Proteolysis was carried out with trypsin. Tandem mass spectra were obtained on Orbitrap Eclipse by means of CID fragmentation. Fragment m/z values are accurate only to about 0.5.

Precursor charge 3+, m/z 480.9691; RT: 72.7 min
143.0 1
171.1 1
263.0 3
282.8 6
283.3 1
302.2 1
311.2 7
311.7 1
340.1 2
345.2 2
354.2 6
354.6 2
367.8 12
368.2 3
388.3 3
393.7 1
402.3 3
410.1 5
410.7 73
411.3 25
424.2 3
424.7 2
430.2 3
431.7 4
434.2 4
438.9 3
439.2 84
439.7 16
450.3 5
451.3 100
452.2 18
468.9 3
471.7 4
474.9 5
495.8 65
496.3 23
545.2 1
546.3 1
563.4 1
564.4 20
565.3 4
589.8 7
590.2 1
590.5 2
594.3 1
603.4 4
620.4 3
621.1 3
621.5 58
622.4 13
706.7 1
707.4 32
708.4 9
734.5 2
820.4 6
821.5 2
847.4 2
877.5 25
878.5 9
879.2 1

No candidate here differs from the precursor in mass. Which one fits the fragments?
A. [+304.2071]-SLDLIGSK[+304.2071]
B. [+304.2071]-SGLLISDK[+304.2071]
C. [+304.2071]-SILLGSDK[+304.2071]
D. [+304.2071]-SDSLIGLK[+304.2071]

Option D.

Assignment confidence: 0.99
Labelled peaks: {"451.3": "y1", "564.4": "y2", "282.8": "y2^2+", "621.5": "y3", "311.2": "y3^2+", "734.5": "y4", "367.8": "y4^2+", "594.3": "b3", "707.4": "b4", "354.2": "b4^2+", "820.4": "b5", "410.7": "b5^2+", "877.5": "b6", "439.2": "b6^2+", "495.8": "b7^2+", "603.4": "y3-H2O", "345.2": "b4-H2O^2+", "430.2": "b6-H2O^2+", "452.2": "y1 isotope", "565.3": "y2 isotope", "622.4": "y3 isotope", "708.4": "b4 isotope", "821.5": "b5 isotope", "878.5": "b6 isotope"}